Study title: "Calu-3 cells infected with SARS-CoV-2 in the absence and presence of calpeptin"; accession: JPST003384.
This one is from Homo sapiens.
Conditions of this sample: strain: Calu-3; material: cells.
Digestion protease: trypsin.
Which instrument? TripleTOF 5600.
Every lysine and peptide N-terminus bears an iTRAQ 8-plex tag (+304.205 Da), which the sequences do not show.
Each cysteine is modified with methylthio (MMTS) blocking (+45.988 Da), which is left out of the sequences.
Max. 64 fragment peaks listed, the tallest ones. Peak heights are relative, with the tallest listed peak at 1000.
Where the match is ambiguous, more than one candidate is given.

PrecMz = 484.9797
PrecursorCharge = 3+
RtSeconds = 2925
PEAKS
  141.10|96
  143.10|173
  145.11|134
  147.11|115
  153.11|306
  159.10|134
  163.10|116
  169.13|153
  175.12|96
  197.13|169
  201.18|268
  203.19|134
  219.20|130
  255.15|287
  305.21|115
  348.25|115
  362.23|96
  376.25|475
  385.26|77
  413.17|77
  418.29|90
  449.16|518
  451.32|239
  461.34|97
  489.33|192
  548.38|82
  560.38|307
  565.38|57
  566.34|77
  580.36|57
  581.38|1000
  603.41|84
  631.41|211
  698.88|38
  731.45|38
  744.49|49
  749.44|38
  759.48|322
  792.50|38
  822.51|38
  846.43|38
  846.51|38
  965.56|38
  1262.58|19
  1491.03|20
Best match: ALAAQLPVLPR (near certain, 99%)
Modified residues: only the fixed ones | Elemental formula: C60[13C]7H117N18[15N]O16 | Explained intensity: 53% | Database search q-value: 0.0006 | Organism: Homo sapiens | Precursor neutral mass: 1451.917 Da | Stretches of unproven order: P7-V8, L9-P10
Identified fragments: 175.12 is y1; 385.26 is y3; 581.38 is y5; 822.51 is y7; 376.25 is b1; 489.33 is b2; 560.38 is b3; 631.41 is b4; 759.48 is b5; 255.15 is y2-NH3; 348.25 is a1; 461.34 is a2; 603.41 is a4; 169.13 is int. PV-CO; 197.13 is int. PV; 305.21 is whole tag